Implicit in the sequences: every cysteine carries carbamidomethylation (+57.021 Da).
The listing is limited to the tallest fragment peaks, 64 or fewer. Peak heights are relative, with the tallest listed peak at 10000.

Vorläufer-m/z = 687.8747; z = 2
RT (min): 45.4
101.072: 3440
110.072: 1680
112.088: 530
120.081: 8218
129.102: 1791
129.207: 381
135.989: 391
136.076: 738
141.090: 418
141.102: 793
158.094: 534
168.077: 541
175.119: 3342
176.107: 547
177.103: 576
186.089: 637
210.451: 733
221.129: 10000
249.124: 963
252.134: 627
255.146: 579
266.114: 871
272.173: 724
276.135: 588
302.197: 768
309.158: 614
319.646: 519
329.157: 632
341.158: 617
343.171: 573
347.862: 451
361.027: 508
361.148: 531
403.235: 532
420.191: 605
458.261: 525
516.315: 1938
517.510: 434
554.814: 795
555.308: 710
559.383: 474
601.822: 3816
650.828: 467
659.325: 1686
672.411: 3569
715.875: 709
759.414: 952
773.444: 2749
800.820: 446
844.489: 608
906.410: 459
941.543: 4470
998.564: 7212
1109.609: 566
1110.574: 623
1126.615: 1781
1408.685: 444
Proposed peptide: TFQGPATGVIVER (prob. 0.99)
Modified residues: none
Formula: C61H99N17O19
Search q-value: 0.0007
From protein: Ribulose bisphosphate carboxylase large chain (rbcL, Q9TK52)
Protein positions: 151-163
Fragment matches: 221.13 a2+ | 120.08 imm F | 998.56 y10+ | 941.54 y9+ | 672.41 y6+ | 101.07 imm Q | 175.12 y1+ | 773.44 y7+ | 516.32 y4+ | 1126.62 y11+ | 249.12 b2+ | 554.81 y11-H2O++ | 555.31 y11-NH3++ | 186.09 internal-QG | 844.49 y8+ | 276.14 internal-FQ | 158.09 y1-NH3+ | 403.24 y3+ | 112.09 imm R-NH3

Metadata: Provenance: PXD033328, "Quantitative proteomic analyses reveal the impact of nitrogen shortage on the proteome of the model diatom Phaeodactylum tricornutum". The specimen is from Phaeodactylum tricornutum. 20 µg protein stacked in NuPAGE gel, in-gel trypsin digestion, tip-based strong cation exchange into 4 fractions, C18 desalting; nanoLC (Reprosil C18, 140 min gradient) on Q Exactive HF, data-dependent MS/MS. Experimental condition: strain: Pt1 CCMP2561; material: cells; time: 7 days. The enzyme used for digestion was trypsin. Mass spectrometer: Q Exactive HF. Fragmentation method: HCD.